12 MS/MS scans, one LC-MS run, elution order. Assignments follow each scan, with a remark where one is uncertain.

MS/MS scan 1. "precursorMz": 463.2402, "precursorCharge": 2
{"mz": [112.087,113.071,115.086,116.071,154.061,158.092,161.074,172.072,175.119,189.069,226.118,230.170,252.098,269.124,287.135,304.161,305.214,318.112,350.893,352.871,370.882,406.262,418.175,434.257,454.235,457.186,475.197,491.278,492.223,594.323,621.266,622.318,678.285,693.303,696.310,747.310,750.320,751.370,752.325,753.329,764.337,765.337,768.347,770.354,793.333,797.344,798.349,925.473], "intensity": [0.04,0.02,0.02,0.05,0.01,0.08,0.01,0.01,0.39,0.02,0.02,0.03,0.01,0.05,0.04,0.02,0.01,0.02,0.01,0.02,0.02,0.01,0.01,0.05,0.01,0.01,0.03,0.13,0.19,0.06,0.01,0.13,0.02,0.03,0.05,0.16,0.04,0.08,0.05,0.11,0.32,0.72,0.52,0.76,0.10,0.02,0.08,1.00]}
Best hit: unassigned

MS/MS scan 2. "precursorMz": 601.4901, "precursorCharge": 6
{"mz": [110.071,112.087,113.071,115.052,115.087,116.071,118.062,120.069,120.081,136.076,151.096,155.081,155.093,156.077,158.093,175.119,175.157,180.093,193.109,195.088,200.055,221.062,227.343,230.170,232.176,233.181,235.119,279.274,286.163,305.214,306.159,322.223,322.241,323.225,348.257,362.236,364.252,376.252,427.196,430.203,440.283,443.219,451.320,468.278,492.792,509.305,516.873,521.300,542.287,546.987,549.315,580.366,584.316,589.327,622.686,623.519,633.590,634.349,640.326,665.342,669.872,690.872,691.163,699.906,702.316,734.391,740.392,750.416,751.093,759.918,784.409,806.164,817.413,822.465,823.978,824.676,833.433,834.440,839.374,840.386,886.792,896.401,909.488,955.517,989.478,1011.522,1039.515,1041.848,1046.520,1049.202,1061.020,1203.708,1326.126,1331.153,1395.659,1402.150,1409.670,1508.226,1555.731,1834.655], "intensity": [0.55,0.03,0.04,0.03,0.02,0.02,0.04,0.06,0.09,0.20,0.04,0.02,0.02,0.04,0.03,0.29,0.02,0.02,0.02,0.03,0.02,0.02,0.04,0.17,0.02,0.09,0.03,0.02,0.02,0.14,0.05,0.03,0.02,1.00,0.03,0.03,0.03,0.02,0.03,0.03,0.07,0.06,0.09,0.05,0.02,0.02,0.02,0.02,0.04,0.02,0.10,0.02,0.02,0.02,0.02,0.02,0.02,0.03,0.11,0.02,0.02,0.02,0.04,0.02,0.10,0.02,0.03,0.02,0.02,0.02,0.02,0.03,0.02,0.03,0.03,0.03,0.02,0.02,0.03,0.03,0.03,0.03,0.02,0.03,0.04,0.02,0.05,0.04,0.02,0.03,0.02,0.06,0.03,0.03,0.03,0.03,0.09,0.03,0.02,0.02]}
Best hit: no peptide assigned

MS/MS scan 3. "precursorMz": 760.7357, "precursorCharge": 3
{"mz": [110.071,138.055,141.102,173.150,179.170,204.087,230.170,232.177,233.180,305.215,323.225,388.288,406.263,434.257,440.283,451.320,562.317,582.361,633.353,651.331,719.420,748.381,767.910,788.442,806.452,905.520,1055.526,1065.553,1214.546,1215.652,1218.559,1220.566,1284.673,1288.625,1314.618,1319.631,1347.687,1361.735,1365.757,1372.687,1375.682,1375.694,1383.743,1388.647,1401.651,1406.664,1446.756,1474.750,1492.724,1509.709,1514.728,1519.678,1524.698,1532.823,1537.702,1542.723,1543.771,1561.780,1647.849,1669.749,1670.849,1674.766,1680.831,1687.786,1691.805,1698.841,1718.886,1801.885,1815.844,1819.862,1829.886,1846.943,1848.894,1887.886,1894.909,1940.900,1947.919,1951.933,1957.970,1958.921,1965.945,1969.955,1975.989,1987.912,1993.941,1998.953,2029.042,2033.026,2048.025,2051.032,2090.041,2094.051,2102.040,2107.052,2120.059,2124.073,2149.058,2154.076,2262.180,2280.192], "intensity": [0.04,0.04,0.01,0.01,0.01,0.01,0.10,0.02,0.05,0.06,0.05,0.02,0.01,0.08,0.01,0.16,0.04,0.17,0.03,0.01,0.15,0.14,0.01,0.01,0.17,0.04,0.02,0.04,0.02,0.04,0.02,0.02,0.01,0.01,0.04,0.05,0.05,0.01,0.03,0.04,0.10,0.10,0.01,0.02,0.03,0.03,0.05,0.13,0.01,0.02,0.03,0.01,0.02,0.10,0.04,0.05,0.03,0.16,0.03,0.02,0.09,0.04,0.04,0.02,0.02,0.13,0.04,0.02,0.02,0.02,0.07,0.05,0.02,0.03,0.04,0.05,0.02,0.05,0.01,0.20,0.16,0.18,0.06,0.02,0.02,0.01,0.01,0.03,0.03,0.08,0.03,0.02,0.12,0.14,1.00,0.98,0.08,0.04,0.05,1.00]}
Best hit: no confident match

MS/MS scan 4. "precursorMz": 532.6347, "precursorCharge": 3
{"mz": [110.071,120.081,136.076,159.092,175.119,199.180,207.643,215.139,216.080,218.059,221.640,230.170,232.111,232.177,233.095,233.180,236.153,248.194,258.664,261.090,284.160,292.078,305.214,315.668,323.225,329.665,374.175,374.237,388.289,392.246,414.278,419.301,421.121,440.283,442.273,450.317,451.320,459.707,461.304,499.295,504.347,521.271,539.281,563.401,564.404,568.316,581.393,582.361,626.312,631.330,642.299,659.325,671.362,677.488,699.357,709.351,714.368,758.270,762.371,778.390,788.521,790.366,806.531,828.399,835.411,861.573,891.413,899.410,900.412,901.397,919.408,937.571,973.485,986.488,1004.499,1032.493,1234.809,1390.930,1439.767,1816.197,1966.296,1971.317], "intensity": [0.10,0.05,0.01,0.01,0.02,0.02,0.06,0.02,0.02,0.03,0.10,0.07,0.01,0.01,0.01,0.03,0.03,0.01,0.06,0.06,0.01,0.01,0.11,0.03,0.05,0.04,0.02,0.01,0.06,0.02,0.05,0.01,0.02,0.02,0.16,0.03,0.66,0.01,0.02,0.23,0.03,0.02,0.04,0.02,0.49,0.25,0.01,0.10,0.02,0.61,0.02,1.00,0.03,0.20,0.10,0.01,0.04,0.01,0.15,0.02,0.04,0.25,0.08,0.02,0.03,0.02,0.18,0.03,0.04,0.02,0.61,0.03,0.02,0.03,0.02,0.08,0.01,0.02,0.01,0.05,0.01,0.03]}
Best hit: no reliable match

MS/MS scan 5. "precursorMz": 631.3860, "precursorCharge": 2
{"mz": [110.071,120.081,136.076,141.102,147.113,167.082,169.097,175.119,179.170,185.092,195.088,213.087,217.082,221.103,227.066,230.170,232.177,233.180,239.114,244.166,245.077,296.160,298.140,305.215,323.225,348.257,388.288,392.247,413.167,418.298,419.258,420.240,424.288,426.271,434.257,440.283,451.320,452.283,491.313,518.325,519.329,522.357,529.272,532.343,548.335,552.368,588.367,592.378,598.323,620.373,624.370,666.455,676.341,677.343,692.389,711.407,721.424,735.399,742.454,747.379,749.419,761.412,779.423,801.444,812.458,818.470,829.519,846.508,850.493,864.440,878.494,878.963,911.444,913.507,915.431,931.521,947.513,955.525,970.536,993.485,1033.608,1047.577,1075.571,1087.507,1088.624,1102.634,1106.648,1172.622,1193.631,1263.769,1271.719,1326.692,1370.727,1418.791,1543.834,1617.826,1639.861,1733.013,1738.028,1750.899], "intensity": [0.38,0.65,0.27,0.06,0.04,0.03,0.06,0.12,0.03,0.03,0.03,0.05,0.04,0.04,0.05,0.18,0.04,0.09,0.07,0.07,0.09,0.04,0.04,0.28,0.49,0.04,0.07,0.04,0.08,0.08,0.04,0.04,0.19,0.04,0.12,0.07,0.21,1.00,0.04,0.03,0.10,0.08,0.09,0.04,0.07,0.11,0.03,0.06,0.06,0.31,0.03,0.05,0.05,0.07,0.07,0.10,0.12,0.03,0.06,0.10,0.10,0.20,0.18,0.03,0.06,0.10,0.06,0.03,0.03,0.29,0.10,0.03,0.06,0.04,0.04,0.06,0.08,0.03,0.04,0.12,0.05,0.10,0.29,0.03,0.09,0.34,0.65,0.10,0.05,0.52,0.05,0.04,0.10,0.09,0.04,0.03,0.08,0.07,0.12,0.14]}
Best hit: no confident match

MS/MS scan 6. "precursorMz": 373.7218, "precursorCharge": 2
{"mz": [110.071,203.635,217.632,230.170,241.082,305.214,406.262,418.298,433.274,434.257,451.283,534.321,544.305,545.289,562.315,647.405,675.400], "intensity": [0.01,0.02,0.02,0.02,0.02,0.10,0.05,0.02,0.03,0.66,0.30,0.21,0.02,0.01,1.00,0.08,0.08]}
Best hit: no reliable match

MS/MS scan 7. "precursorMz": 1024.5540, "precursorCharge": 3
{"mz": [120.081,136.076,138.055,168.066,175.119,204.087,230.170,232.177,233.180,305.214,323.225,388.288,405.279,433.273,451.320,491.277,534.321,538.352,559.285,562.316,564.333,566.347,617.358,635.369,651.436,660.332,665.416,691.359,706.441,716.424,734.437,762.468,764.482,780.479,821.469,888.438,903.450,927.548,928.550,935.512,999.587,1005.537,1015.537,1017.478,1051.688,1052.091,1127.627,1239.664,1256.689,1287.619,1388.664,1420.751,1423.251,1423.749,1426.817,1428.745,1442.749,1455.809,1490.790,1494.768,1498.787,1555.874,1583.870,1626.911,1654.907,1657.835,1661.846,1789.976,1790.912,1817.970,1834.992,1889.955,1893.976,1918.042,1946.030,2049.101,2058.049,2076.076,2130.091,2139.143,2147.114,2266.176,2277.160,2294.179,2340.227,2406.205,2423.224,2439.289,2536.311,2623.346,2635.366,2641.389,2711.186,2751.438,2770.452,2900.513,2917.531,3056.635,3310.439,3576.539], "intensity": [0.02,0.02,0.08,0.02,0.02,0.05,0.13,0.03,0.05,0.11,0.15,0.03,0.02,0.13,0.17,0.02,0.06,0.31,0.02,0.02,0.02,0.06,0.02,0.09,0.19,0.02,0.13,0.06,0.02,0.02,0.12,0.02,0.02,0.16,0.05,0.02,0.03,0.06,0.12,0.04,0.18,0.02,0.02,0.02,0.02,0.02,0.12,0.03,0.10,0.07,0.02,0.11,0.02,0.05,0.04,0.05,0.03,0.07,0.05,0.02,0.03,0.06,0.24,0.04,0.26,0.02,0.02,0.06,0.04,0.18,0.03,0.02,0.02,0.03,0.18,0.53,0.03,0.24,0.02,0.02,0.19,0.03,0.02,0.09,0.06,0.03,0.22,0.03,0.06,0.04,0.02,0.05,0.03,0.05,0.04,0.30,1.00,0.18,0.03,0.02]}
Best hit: unidentified

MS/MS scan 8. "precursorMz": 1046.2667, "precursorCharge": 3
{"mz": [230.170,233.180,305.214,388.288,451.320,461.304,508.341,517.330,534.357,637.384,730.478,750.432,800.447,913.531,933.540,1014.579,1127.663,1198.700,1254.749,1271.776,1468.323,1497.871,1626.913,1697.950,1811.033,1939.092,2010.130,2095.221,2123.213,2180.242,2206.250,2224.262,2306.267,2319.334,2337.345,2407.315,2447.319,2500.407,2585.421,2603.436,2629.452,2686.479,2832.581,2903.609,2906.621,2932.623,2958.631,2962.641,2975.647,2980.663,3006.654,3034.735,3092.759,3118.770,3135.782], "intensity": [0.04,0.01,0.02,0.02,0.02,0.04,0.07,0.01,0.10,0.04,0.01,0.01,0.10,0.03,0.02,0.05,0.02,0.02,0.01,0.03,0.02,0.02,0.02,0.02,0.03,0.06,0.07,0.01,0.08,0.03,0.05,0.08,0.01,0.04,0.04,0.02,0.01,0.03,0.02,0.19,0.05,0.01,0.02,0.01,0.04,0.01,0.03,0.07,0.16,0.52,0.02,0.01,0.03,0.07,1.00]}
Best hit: unidentified

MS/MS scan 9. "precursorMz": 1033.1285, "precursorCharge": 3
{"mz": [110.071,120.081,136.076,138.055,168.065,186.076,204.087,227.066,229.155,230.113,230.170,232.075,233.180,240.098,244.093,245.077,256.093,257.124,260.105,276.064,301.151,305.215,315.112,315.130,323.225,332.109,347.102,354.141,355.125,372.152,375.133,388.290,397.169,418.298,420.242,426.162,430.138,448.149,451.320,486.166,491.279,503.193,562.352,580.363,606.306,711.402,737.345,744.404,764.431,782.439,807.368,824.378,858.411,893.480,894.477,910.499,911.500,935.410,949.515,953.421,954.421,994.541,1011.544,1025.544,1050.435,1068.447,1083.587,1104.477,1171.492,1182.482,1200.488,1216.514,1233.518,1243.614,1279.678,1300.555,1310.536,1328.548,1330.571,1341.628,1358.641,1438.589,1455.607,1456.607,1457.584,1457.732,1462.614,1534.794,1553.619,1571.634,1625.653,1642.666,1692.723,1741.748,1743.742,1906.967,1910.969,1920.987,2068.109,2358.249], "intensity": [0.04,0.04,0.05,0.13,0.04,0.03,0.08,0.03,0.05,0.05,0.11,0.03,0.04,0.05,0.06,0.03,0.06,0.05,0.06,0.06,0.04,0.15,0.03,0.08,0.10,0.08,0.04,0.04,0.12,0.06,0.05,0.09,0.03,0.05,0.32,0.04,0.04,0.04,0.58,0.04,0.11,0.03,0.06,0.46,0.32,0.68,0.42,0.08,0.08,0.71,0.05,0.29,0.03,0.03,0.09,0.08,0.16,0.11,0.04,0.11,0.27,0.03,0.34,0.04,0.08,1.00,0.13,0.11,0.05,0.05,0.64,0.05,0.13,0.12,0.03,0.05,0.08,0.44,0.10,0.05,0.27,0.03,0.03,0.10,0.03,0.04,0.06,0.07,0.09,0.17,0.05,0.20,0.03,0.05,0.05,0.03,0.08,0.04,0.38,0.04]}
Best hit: no peptide assigned

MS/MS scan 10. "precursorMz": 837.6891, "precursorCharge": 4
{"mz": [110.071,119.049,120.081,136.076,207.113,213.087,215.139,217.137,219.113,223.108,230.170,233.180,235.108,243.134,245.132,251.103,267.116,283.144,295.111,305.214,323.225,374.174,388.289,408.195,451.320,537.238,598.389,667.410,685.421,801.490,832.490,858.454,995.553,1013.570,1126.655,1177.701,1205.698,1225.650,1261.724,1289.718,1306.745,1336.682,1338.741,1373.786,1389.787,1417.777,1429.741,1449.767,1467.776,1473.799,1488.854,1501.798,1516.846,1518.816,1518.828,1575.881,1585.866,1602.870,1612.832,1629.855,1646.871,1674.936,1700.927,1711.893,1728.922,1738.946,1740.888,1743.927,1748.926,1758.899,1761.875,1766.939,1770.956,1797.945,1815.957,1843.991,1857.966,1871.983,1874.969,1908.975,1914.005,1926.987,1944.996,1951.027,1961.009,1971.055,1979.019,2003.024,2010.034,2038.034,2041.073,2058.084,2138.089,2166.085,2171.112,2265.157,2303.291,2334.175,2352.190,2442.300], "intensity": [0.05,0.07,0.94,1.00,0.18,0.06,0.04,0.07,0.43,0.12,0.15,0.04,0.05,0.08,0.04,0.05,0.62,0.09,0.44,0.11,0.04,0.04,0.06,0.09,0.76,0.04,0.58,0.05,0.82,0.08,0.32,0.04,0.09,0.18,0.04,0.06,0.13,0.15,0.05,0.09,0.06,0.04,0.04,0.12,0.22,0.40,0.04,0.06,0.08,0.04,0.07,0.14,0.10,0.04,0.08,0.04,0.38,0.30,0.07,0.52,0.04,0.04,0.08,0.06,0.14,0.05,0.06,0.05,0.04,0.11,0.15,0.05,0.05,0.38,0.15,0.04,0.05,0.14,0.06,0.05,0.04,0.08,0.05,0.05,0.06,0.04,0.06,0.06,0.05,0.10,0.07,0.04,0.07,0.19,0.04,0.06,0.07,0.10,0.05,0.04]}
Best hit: unidentified

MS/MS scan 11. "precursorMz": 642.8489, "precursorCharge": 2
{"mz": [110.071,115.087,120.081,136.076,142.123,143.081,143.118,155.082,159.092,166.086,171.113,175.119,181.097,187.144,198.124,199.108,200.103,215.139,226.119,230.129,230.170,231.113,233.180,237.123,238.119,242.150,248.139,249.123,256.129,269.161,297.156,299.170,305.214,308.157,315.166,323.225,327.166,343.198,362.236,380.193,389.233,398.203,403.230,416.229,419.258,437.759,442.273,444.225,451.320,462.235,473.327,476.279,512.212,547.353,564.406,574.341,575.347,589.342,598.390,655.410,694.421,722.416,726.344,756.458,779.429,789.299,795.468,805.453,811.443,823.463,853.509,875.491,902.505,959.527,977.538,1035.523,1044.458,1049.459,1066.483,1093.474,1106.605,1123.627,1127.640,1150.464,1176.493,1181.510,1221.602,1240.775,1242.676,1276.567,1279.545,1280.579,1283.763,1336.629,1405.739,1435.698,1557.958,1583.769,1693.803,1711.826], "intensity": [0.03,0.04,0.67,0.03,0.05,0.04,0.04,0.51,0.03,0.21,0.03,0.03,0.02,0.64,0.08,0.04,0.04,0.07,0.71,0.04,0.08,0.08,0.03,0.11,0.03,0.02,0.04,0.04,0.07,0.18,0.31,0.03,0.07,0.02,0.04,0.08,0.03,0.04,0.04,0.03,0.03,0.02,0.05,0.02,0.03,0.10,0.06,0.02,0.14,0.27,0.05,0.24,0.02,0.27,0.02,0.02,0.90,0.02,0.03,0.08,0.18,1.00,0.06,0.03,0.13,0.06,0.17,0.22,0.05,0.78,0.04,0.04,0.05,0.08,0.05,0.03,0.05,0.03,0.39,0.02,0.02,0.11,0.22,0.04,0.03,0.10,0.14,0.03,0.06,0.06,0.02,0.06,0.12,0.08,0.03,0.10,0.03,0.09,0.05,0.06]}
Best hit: none found

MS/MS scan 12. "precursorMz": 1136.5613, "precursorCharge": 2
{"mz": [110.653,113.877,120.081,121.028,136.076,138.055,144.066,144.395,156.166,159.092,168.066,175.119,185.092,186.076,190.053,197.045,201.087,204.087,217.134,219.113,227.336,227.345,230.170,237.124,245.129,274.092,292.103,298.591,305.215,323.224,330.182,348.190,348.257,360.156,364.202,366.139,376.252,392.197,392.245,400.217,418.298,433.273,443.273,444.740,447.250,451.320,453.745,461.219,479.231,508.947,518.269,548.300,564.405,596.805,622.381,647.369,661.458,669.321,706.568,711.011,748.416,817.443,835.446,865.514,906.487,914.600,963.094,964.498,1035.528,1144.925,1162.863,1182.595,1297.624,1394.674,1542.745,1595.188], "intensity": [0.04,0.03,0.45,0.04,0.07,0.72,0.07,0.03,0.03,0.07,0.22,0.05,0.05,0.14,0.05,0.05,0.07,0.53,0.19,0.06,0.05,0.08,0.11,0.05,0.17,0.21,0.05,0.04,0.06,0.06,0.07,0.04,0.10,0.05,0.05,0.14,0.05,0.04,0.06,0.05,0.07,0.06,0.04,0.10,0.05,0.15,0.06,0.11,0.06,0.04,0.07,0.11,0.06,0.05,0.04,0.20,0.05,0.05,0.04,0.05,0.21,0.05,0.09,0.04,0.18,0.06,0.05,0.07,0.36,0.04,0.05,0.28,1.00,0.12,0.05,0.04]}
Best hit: unidentified

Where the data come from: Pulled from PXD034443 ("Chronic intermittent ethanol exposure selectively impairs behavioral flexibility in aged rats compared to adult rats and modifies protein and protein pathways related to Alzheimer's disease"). The origin of the sample is Rattus norvegicus. Digestion was done with trypsin. Acquisition instrument: Q Exactive HF.